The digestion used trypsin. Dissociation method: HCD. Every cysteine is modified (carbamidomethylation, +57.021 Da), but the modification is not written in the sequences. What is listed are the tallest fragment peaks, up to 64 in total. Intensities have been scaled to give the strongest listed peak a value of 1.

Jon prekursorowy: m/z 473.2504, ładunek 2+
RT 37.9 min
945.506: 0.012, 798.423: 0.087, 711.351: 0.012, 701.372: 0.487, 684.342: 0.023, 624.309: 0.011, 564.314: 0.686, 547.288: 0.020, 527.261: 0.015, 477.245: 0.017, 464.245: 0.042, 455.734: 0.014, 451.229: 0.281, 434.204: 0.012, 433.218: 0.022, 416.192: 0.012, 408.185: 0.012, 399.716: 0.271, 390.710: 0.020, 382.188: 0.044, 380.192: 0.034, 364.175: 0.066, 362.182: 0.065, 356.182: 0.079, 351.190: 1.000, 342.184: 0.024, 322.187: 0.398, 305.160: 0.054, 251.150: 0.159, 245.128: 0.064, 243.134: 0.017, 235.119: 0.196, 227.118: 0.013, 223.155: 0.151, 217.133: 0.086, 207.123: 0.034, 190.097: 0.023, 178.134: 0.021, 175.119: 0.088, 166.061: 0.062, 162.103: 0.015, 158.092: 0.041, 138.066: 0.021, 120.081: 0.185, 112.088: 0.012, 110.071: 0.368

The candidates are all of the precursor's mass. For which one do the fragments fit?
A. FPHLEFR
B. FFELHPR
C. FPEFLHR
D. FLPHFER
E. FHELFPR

A, which is FPHLEFR.

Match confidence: very high, 99%
Annotation: imm H at 110.071, imm R-17 at 112.088, imm F at 120.081, y1-17 at 158.092, y1 at 175.119, PH-28 internal at 207.123, a2 at 217.133, HL-28 internal at 223.155, b2-18 at 227.118, PH internal at 235.119, LE internal at 243.134, b2 at 245.128, HL internal at 251.150, y2-17 at 305.160, y2 at 322.187, y5-18^2 at 342.184, y5^2 at 351.190, HLE-18 internal at 362.182, b3-18 at 364.175, HLE internal at 380.192, b3 at 382.188, y6-18^2 at 390.710, y6^2 at 399.716, y3-18 at 433.218, y3-17 at 434.204, y3 at 451.229, precursor-18^2 at 464.245, PHLE internal at 477.245, HLEF internal at 527.261, y4-17 at 547.288, y4 at 564.314, b5 at 624.309, y5-17 at 684.342, y5 at 701.372, y6 at 798.423